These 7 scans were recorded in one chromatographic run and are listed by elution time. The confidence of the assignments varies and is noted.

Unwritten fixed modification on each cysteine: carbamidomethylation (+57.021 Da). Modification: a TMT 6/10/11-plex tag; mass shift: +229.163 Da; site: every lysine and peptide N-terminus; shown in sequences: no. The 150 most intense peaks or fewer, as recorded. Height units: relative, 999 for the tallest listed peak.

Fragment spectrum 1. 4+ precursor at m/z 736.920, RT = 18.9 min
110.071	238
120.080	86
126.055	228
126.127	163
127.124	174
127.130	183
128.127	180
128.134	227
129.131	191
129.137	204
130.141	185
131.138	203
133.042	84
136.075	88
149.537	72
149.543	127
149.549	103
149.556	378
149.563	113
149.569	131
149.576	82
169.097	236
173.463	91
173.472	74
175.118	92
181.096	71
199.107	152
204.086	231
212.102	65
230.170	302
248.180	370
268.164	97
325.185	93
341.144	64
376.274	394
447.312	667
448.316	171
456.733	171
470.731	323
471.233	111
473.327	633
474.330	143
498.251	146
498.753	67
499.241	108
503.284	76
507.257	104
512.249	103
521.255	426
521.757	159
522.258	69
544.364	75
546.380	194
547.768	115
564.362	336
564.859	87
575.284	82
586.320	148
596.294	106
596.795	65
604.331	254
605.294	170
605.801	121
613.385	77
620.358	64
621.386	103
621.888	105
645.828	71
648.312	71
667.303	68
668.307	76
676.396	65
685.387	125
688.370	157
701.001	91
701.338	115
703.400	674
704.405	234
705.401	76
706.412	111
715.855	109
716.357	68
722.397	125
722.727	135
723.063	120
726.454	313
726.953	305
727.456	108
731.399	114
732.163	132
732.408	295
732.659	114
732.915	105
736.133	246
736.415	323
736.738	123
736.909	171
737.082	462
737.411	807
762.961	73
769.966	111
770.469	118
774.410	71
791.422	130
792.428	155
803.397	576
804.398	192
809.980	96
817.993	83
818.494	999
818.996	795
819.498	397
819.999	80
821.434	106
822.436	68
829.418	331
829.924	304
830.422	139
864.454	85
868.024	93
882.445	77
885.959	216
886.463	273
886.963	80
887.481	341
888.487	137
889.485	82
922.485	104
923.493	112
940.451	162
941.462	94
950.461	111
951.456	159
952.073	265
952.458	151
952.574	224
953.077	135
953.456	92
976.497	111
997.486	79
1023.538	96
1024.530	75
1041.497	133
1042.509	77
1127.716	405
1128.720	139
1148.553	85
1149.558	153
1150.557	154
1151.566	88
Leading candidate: TLEDDHTPAVPSPLNPEAKPK at M+1 [probable, 90%]
Matched peaks: 818.494 = y11^2 | 818.996 = y11^2 isotope | 473.327 = y2 | 803.397 = b5 | 521.255 = b7^2 | 1127.716 = y6 | 819.498 = y11^2 2nd isotope | 376.274 = y1 | 564.362 = y6^2 | 470.731 = b6^2 | 726.454 = y9^2 | 726.953 = y9^2 isotope | 230.170 = cleaved tag | 732.408 = precursor-NH3^4 | 952.073 = y14^2 | 110.071 = imm(H) | 128.134 = tag reporter | 952.574 = y14^2 isotope | 129.137 = tag reporter | 131.138 = tag reporter | 804.398 = b5 isotope | 129.131 = tag reporter | 130.141 = tag reporter | 127.130 = tag reporter | 128.127 = tag reporter | 127.124 = tag reporter | 605.294 = b9^2 | 126.127 = tag reporter | 940.451 = b6 | 521.757 = b7^2 isotope | 688.370 = b4 | 474.330 = y2 isotope | 1128.720 = y6 isotope | 953.077 = y14^2 2nd isotope | 1041.497 = b7 | 732.163 = precursor-H2O^4 | 605.801 = b9^2 isotope | 770.469 = y10^2 isotope | 732.659 = precursor-NH3^4 isotope | 471.233 = b6^2 isotope | 769.966 = y10^2 | 727.456 = y9^2 2nd isotope | 596.294 = b9-H2O^2 | 621.888 = y7^2 isotope | 732.915 = precursor-NH3^4 2nd isotope | 621.386 = y7^2 | 512.249 = b7-H2O^2 | 268.164 = int PAV | 809.980 = y11-NH3^2 | 941.462 = b6 isotope | 868.024 = y12^2 | 325.185 = int PLN | 564.859 = y6^2 isotope | 819.999 = y11^2 3rd isotope | 1042.509 = b7 isotope | 645.828 = b10-H2O^2 | 522.258 = b7^2 2nd isotope | 596.795 = b9-H2O^2 isotope | 341.144 = int NPE

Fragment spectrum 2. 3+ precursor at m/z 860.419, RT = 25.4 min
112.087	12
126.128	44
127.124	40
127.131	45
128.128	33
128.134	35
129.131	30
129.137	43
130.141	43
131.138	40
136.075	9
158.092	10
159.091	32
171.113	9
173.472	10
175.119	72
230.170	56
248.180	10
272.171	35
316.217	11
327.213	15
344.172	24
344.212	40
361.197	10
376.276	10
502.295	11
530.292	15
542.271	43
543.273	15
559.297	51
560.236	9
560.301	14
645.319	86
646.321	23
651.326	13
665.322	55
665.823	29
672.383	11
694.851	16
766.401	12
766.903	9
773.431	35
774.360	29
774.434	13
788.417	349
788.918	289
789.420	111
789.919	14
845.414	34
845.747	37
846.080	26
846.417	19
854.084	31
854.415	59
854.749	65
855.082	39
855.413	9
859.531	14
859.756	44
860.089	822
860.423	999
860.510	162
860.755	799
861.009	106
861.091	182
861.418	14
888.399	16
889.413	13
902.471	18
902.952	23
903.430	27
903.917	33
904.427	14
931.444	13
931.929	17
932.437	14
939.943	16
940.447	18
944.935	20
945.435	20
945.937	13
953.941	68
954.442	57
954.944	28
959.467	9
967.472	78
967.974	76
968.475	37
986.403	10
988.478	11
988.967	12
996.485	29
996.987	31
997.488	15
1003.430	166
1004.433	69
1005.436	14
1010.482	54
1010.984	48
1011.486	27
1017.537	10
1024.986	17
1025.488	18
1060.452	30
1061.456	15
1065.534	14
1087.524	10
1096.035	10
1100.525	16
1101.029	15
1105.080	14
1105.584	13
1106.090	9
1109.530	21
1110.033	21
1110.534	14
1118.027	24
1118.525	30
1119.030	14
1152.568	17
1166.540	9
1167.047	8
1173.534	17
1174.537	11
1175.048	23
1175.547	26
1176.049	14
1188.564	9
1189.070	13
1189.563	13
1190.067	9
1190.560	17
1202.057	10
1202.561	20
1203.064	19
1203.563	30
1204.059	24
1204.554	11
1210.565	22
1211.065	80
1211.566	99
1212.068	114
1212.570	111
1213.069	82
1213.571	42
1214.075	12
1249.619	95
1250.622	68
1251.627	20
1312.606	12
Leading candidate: NWDENDGLRPSYETIPTWR at M+1 [confident, 99%]
Matched peaks: 860.423 = precursor^3 isotope | 860.089 = precursor^3 | 860.755 = precursor^3 2nd isotope | 788.417 = y13^2 | 788.918 = y13^2 isotope | 861.091 = precursor^3 3rd isotope | 1003.430 = b6 | 789.420 = y13^2 2nd isotope | 1249.619 = y10 | 645.319 = b3 | 967.472 = y16^2 | 967.974 = y16^2 isotope | 175.119 = y1 | 1004.433 = b6 isotope | 953.941 = b14^2 | 1250.622 = y10 isotope | 854.749 = precursor-NH3^3 isotope | 854.415 = precursor-NH3^3 | 954.442 = b14^2 isotope | 230.170 = cleaved tag | 665.322 = b9^2 | 1010.482 = b15^2 | 559.297 = y4 | 1010.984 = b15^2 isotope | 127.131 = tag reporter | 126.128 = tag reporter | 542.271 = y4-NH3 | 129.137 = tag reporter | 130.141 = tag reporter | 344.212 = b1 | 127.124 = tag reporter | 131.138 = tag reporter | 855.082 = precursor-NH3^3 2nd isotope | 968.475 = y16^2 2nd isotope | 773.431 = y6 | 128.134 = tag reporter | 128.128 = tag reporter | 159.091 = imm(W) | 854.084 = precursor-H2O^3 | 1203.563 = b18^2 2nd isotope | 129.131 = tag reporter | 1118.525 = y18^2 isotope | 1060.452 = b7 | 665.823 = b9^2 isotope | 774.360 = b4 | 954.944 = b14^2 2nd isotope | 1011.486 = b15^2 2nd isotope | 1204.059 = b18^2 3rd isotope | 1118.027 = y18^2 | 344.172 = y2-NH3 | 646.321 = b3 isotope | 902.952 = y15^2 | 1110.033 = b17^2 isotope | 1109.530 = b17^2 | 945.435 = b14-H2O^2 isotope | 944.935 = b14-H2O^2 | 1202.561 = b18^2 | 1251.627 = y10 2nd isotope | 1203.064 = b18^2 isotope | 902.471 = y7 | 1025.488 = y17^2 isotope | 1173.534 = b8 | 1152.568 = y9 | 1024.986 = y17^2 | 694.851 = y11-NH3^2 | 888.399 = b5 | 1100.525 = b17-H2O^2 | 530.292 = b2 | 543.273 = y4-NH3 isotope | 327.213 = int GLR | 1061.456 = b7 isotope | 1101.029 = b17-H2O^2 isotope | 1005.436 = b6 2nd isotope | 560.301 = y4 isotope | 1065.534 = y8 | 1110.534 = b17^2 2nd isotope | 789.919 = y13^2 3rd isotope | 1119.030 = y18^2 2nd isotope | 774.434 = y6 isotope | 945.937 = b14-H2O^2 2nd isotope | 112.087 = imm(R-NH3) | 1312.606 = b9-NH3 | 502.295 = a2 | 672.383 = y5 | 316.217 = a1 | 1174.537 = b8 isotope | 986.403 = b6-NH3 | 158.092 = y1-NH3 | 361.197 = y2 | 136.075 = imm(Y) | 855.413 = precursor-NH3^3 3rd isotope | 171.113 = int GL

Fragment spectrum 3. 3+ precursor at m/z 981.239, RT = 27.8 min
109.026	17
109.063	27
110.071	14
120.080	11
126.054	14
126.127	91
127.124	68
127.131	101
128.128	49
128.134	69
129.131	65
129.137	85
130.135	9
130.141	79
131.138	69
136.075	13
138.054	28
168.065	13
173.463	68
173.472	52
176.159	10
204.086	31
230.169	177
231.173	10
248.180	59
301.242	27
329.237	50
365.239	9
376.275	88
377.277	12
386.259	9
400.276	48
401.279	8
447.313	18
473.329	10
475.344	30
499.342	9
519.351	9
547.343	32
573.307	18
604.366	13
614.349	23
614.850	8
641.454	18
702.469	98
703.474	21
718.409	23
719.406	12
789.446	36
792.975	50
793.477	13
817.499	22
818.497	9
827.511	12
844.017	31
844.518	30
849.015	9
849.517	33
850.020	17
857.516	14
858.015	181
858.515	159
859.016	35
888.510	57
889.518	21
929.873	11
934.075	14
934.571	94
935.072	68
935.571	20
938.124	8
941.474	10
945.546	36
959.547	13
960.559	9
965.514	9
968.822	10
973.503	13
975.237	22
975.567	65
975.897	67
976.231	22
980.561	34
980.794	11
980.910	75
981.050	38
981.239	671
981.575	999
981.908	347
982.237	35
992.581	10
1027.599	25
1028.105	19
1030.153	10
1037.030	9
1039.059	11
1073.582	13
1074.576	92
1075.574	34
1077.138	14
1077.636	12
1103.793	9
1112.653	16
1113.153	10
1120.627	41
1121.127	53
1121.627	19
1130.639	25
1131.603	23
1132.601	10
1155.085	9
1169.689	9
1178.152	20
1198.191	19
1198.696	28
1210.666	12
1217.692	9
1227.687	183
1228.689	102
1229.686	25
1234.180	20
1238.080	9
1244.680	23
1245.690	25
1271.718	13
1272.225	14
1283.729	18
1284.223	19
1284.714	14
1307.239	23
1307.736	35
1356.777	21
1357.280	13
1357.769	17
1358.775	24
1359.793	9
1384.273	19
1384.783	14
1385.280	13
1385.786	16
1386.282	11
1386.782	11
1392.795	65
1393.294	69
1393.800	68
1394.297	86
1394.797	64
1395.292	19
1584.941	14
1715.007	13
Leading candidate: VAFGNAVAN(+0.98)GILKPGQQDGGIVK [confident, 99%]
Matched peaks: 981.575 = precursor^3 isotope | 981.239 = precursor^3 | 981.908 = precursor^3 2nd isotope | 1227.687 = y10 | 858.015 = b13^2 | 230.169 = cleaved tag | 858.515 = b13^2 isotope | 1228.689 = y10 isotope | 127.131 = tag reporter | 702.469 = y5 | 934.571 = y14^2 | 1074.576 = b9 | 126.127 = tag reporter | 376.275 = y1 | 129.137 = tag reporter | 130.141 = tag reporter | 131.138 = tag reporter | 128.134 = tag reporter | 935.072 = y14^2 isotope | 127.124 = tag reporter | 975.897 = precursor-NH3^3 isotope | 975.567 = precursor-NH3^3 | 129.131 = tag reporter | 888.510 = b7 | 1121.127 = b18^2 isotope | 329.237 = b1 | 792.975 = y11^2 | 128.128 = tag reporter | 400.276 = b2 | 1120.627 = b18^2 | 945.546 = y7 | 789.446 = b6 | 982.237 = precursor^3 3rd isotope | 859.016 = b13^2 2nd isotope | 1307.736 = y22^2 isotope | 1075.574 = b9 isotope | 849.517 = y12^2 | 547.343 = b3 | 475.344 = y2 | 1198.696 = y20^2 isotope | 301.242 = a1 | 1245.690 = b11 isotope | 1229.686 = y10 2nd isotope | 1130.639 = y9 | 1027.599 = y16^2 | 1244.680 = b11 | 1131.603 = b10 | 1307.239 = y22^2 | 614.349 = y10^2 | 718.409 = b5 | 975.237 = precursor-H2O^3 | 817.499 = y6 | 976.231 = precursor-NH3^3 2nd isotope | 703.474 = y5 isotope | 889.518 = b7 isotope | 935.571 = y14^2 2nd isotope | 1234.180 = b21^2 | 1121.627 = b18^2 2nd isotope | 1028.105 = y16^2 isotope | 1284.223 = b22^2 isotope | 1198.191 = y20^2 | 1283.729 = b22^2 | 641.454 = int GILK | 850.020 = y12^2 isotope | 1112.653 = y18^2 | 1272.225 = y21^2 isotope | 1284.714 = b22^2 2nd isotope | 1077.138 = y17^2 | 1584.941 = y11 | 793.477 = y11^2 isotope | 1271.718 = y21^2 | 604.366 = b4 | 1715.007 = b13 | 959.547 = b8 | 377.277 = y1 isotope | 719.406 = b5 isotope | 1210.666 = y10-NH3 | 1077.636 = y17^2 isotope | 120.080 = imm(F) | 1132.601 = b10 isotope | 1113.153 = y18^2 isotope | 231.173 = cleaved tag isotope | 849.015 = b13-H2O^2 | 1169.689 = y19^2 | 818.497 = y6 isotope | 519.351 = a3 | 130.135 = tag reporter | 614.850 = y10^2 isotope | 401.279 = b2 isotope

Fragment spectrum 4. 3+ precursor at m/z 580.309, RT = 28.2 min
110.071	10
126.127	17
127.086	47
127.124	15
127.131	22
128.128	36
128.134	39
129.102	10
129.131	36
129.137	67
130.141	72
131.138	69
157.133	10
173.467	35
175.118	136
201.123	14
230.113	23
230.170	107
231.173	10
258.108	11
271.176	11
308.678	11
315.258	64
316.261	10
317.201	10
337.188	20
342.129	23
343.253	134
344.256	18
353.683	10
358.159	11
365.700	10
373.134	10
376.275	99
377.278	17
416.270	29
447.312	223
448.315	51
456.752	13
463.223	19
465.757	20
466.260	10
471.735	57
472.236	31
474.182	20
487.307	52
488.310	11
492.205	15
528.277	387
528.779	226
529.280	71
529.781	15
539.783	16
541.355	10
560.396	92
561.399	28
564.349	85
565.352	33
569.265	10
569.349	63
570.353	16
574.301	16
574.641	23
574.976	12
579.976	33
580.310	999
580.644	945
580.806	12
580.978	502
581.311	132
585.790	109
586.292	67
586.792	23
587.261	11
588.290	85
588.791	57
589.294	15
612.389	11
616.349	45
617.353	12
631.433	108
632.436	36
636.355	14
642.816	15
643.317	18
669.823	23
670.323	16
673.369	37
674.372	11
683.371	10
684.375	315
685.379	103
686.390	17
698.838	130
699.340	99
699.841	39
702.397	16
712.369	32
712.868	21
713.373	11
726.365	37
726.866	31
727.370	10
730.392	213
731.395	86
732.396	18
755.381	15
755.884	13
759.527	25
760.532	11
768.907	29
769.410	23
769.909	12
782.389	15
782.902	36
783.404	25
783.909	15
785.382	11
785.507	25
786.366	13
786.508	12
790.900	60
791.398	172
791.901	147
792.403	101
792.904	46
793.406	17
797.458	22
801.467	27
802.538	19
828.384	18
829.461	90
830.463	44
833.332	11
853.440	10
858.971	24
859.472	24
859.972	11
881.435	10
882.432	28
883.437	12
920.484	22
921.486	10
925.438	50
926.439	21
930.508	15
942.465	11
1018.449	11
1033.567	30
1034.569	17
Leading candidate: IPEDIPSGDYLLR with a sodium ion in place of a proton (+21.982 Da) (unlocalised) [probable, 90%]
Matched peaks: 580.310 = precursor^3 | 580.644 = precursor^3 isotope | 580.978 = precursor^3 2nd isotope | 528.277 = y9^2 | 684.375 = b4 | 528.779 = y9^2 isotope | 175.118 = y1 | 343.253 = b1 | 581.311 = precursor^3 3rd isotope | 698.838 = y12^2 | 585.790 = y10^2 | 230.170 = cleaved tag | 685.379 = b4 isotope | 699.340 = y12^2 isotope | 564.349 = y4 | 130.141 = tag reporter | 529.280 = y9^2 2nd isotope | 131.138 = tag reporter | 586.292 = y10^2 isotope | 129.137 = tag reporter | 315.258 = a1 | 569.349 = b3 | 471.735 = y8^2 | 925.438 = y8-NH3 | 128.134 = tag reporter | 699.841 = y12^2 2nd isotope | 129.131 = tag reporter | 128.128 = tag reporter | 565.352 = y4 isotope | 472.236 = y8^2 isotope | 342.129 = int PED | 586.792 = y10^2 2nd isotope | 797.458 = b5 | 127.131 = tag reporter | 926.439 = y8-NH3 isotope | 463.223 = y8-NH3^2 | 828.384 = y7-NH3 | 344.256 = b1 isotope | 126.127 = tag reporter | 570.353 = b3 isotope | 574.301 = precursor-H2O^3 | 127.124 = tag reporter | 529.781 = y9^2 3rd isotope | 942.465 = y8 | 358.159 = int EDI | 271.176 = y2-NH3 | 231.173 = cleaved tag isotope | 316.261 = a1 isotope | 541.355 = a3

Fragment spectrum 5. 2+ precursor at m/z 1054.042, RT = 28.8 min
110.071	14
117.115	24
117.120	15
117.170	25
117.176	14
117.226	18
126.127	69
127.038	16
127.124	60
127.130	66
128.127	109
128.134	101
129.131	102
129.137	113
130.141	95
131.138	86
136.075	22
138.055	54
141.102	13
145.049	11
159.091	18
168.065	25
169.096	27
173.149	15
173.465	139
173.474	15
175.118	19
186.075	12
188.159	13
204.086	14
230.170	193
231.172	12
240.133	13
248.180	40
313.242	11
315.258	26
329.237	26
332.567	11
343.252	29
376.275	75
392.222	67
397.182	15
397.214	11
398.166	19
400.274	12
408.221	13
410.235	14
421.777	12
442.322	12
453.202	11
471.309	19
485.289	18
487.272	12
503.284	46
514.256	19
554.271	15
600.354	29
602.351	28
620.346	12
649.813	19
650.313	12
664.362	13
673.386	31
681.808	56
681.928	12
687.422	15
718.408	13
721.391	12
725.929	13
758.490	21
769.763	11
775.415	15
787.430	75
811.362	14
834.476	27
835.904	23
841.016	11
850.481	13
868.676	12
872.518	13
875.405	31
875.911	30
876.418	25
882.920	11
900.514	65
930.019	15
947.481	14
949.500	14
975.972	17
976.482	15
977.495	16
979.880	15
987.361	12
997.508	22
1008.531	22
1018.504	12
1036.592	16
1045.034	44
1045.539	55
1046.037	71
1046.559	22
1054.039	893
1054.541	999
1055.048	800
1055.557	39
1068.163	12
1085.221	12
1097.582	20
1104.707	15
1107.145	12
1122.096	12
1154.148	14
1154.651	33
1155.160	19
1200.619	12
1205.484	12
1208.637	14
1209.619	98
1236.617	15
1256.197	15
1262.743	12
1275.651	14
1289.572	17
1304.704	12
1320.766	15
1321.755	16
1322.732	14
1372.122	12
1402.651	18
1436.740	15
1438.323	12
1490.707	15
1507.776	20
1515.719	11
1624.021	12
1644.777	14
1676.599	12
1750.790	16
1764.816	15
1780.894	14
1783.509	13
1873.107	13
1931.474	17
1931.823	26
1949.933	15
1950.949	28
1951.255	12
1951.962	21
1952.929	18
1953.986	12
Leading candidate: IGAFSIVCESAEESK, carrying a sodium ion in place of a proton (+21.982 Da) at an undetermined site [possible, 40%]
Matched peaks: 1054.541 = precursor^2 isotope | 1054.039 = precursor^2 | 1055.048 = precursor^2 2nd isotope | 230.170 = cleaved tag | 129.137 = tag reporter | 128.127 = tag reporter | 129.131 = tag reporter | 128.134 = tag reporter | 130.141 = tag reporter | 131.138 = tag reporter | 376.275 = y1 | 1046.037 = precursor-H2O^2 2nd isotope | 126.127 = tag reporter | 127.130 = tag reporter | 127.124 = tag reporter | 1045.539 = precursor-H2O^2 isotope | 1045.034 = precursor-H2O^2 | 1055.557 = precursor^2 3rd isotope | 343.252 = b1 | 315.258 = a1 | 471.309 = b3 | 1402.651 = y10 | 1289.572 = y9 | 775.415 = y5-NH3 | 1764.816 = y14 | 1644.777 = b13 | 721.391 = y4 | 231.172 = cleaved tag isotope | 400.274 = b2 | 882.920 = y14^2 | 1515.719 = b12

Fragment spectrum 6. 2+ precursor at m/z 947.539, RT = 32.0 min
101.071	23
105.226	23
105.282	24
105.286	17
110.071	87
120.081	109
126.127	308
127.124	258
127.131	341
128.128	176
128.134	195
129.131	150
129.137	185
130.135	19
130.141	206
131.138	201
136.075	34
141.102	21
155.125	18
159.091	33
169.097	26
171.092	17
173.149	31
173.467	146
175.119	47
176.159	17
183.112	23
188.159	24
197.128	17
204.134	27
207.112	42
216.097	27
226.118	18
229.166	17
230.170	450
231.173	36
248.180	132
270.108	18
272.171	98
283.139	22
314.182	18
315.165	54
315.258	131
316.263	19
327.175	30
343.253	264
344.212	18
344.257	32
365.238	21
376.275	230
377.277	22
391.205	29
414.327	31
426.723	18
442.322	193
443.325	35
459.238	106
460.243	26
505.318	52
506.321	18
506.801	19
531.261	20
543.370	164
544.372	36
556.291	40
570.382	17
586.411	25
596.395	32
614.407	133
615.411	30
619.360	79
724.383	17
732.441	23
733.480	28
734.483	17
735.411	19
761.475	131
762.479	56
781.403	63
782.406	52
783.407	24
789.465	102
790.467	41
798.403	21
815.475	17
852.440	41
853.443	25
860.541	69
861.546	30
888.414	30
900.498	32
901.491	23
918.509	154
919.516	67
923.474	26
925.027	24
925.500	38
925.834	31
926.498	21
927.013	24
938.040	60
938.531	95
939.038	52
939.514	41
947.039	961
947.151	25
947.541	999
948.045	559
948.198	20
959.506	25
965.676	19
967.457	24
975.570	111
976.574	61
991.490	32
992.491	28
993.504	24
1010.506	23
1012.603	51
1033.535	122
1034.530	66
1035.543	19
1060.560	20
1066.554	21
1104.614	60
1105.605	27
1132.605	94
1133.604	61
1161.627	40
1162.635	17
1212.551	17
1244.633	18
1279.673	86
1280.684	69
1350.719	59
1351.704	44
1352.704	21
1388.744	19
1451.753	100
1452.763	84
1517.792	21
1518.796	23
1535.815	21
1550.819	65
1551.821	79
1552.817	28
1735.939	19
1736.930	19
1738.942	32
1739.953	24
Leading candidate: IVTAFVDEGLNEK at M+1 [confident, 99%]
Matched peaks: 947.541 = precursor^2 isotope | 947.039 = precursor^2 | 948.045 = precursor^2 2nd isotope | 230.170 = cleaved tag | 127.131 = tag reporter | 126.127 = tag reporter | 343.253 = b1 | 127.124 = tag reporter | 376.275 = y1 | 130.141 = tag reporter | 131.138 = tag reporter | 128.134 = tag reporter | 442.322 = b2 | 129.137 = tag reporter | 128.128 = tag reporter | 543.370 = b3 | 918.509 = y6 | 129.131 = tag reporter | 614.407 = b4 | 761.475 = b5 | 315.258 = a1 | 1033.535 = y7 | 975.570 = b7 | 120.081 = imm(F) | 789.465 = y5 | 1451.753 = y11 | 938.531 = precursor-NH3^2 | 1132.605 = y8 | 1279.673 = y9 | 1452.763 = y11 isotope | 1551.821 = y12 isotope | 619.360 = y3 | 1280.684 = y9 isotope | 860.541 = b6 | 919.516 = y6 isotope | 1034.530 = y7 isotope | 1550.819 = y12 | 1133.604 = y8 isotope | 976.574 = b7 isotope | 1104.614 = b8 | 938.040 = precursor-H2O^2 | 1350.719 = y10 | 762.479 = b5 isotope | 505.318 = y2 | 939.038 = precursor-NH3^2 isotope | 790.467 = y5 isotope | 1161.627 = b9 | 544.372 = b3 isotope | 231.173 = cleaved tag isotope | 443.325 = b2 isotope | 344.257 = b1 isotope | 596.395 = b4-H2O | 900.498 = y6-H2O | 414.327 = a2 | 615.411 = b4 isotope | 861.546 = b6 isotope | 1552.817 = y12 2nd isotope | 733.480 = a5 | 586.411 = a4 | 732.441 = y4 | 1518.796 = b12 isotope | 377.277 = y1 isotope | 1517.792 = b12 | 316.263 = a1 isotope | 130.135 = tag reporter | 506.321 = y2 isotope | 734.483 = a5 isotope | 1162.635 = b9 isotope

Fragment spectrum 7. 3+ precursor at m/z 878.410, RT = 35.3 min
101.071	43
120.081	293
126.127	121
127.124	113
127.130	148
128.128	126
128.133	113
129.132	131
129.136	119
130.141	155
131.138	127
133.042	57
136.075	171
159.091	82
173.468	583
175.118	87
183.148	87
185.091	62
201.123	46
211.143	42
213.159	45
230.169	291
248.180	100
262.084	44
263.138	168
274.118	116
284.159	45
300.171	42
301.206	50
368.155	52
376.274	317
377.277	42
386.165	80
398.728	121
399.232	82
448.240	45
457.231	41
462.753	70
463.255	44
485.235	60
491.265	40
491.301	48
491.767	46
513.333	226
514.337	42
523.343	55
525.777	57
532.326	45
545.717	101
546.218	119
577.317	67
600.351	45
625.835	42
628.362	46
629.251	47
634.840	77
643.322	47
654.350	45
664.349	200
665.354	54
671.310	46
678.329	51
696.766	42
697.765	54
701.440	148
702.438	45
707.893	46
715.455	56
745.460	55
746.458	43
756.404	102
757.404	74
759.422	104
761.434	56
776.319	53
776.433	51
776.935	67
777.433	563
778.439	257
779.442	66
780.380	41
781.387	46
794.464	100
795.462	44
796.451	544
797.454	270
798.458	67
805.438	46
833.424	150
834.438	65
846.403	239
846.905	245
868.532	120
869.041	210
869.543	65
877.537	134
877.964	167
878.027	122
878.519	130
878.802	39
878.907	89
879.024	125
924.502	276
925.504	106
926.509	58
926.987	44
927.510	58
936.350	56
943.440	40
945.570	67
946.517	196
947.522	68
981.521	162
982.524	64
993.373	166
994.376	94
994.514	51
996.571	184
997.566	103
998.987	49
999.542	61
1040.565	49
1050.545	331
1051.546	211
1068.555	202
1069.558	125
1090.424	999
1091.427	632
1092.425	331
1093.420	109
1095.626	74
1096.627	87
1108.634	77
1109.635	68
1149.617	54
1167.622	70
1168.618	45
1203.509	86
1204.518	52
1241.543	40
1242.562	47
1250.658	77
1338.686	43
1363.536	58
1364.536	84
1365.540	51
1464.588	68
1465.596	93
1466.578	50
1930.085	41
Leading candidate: AFESLFGSVTCLPGCFCMYR at M+2 [confident, 99%]
Matched peaks: 1090.424 = y8 | 1091.427 = y8 isotope | 777.433 = b5 | 1050.545 = b8-H2O | 1092.425 = y8 2nd isotope | 120.081 = imm(F) | 230.169 = cleaved tag | 924.502 = b6 | 778.439 = b5 isotope | 1051.546 = b8-H2O isotope | 1068.555 = b8 | 664.349 = b4 | 136.075 = imm(Y) | 993.373 = y7 | 981.521 = b7 | 130.141 = tag reporter | 127.130 = tag reporter | 129.132 = tag reporter | 131.138 = tag reporter | 128.128 = tag reporter | 1069.558 = b8 isotope | 126.127 = tag reporter | 546.218 = y8^2 isotope | 129.136 = tag reporter | 128.133 = tag reporter | 127.124 = tag reporter | 1093.420 = y8 3rd isotope | 925.504 = b6 isotope | 759.422 = b5-H2O | 545.717 = y8^2 | 994.376 = y7 isotope | 1465.596 = y11 isotope | 175.118 = y1 | 1203.509 = y9 | 1364.536 = y10 isotope | 1250.658 = b10-H2O | 1167.622 = b9 | 1464.588 = y11 | 577.317 = b3 | 779.442 = b5 2nd isotope | 982.524 = b7 isotope | 926.509 = b6 2nd isotope | 927.510 = b6 3rd isotope | 1363.536 = y10 | 133.042 = imm(C(cam)) | 936.350 = y6 | 1149.617 = b9-H2O | 665.354 = b4 isotope | 776.319 = y5 | 1204.518 = y9 isotope | 1365.540 = y10 2nd isotope | 301.206 = b1 | 1040.565 = a8 | 629.251 = y4 | 1168.618 = b9 isotope

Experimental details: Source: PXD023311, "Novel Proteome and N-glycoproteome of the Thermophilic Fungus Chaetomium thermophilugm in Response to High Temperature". Organism(s): Thermochaetoides thermophila. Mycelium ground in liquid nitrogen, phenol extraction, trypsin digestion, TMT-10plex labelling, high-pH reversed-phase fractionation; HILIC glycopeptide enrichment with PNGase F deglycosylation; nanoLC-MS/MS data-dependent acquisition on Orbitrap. Conditions of this sample: strain: CGMCC 3.17990; material: mycelium; medium: CCM medium; time: 3 days growth; temperature: 30, 50 and 55 °C mixed in one TMT set; fraction: 16. Peptides were produced with trypsin as the protease. Instrument and fragmentation method: Q Exactive Plus, HCD.